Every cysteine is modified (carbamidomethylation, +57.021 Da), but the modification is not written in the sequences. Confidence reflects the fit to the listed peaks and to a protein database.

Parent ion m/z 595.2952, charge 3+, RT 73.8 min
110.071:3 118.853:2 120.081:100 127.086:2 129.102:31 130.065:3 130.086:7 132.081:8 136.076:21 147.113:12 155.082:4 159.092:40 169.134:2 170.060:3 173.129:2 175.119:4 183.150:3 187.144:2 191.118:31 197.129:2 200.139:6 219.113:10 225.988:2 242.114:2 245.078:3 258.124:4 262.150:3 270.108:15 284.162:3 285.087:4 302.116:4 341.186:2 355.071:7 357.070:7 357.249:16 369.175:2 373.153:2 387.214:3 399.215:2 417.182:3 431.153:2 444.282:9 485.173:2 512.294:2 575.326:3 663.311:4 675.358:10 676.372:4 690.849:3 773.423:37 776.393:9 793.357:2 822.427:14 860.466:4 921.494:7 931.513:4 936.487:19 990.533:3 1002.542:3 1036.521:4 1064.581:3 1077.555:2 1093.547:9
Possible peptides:
#1 FAWDEAKYPTMSPLK (0.99)
Monoisotopic mass: 1782.8651 Da
Precursor error: -0.7 ppm
Intensity explained: 69%
Order not shown by the fragments: F1-A2, W3-A6, P13-L14
Ions assigned: 147.11 -> y1 +K, 357.25 -> y3 +PL, 444.28 -> y4 +S, 575.33 -> y5 +M, 676.37 -> y6 +T, 773.42 -> y7 +P, 387.21 -> y7(2+), 936.49 -> y8 +Y, 1064.58 -> y9 +K, 219.11 -> b2 +FA, 129.10 -> y1-H2O, 130.09 -> y1-NH3, 191.12 -> a2, 200.14 -> internal AK, 245.08 -> internal DE, 258.12 -> internal AW, 302.12 -> internal WD, 373.15 -> internal AWD, 417.18 -> internal PTMS, 431.15 -> internal WDE, 120.08 -> imm F, 136.08 -> imm Y, 159.09 -> imm W

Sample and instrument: Source organism: Solanum lycopersicum. Conditions of this sample: strain: Micro-Tom; material: stamens from 10 mm floral buds. The protease used was trypsin. For these measurements the instrument was Q Exactive.